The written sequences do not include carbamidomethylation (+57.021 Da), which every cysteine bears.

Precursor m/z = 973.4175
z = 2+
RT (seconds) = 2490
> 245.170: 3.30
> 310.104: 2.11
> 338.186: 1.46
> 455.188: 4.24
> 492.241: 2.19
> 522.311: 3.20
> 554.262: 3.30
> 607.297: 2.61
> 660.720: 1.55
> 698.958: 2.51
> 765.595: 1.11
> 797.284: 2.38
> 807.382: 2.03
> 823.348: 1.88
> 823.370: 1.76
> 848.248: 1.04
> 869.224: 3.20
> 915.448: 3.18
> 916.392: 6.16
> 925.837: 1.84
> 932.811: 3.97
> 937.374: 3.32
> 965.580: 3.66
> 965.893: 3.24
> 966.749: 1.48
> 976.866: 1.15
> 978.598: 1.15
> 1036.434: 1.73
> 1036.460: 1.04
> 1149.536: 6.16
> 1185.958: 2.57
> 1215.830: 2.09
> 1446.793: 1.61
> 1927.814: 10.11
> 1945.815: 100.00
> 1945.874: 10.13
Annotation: b3-NH3 310.104, y2 338.186, b4 455.188, y4 522.311, b5 554.262, b6 797.284, y14 2+ 916.392, y7 937.374, y8 1036.460, y9 1149.536, prec 1945.815
Candidate sequences:
1. NPDQVY(ph)LVDY(ph)GLAYR (confidence 0.98)
Molecular formula: C82H122N20O31P2
Monoisotopic mass: 1944.8060 Da
Precursor mass error: +7.4 ppm
Matched intensity: 65%
Bonds covered: 8 of 14
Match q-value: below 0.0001
Source protein: Serine/threonine-protein kinase VRK1 (VRK1, Q99986)
Protein positions: 189-203

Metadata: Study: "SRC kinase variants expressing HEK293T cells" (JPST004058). The origin of the sample is Homo sapiens. Experimental condition: strain: HEK293T; material: cell lysate; extract: TiO2 phosphopeptide enrichment. Proteins were digested with trypsin.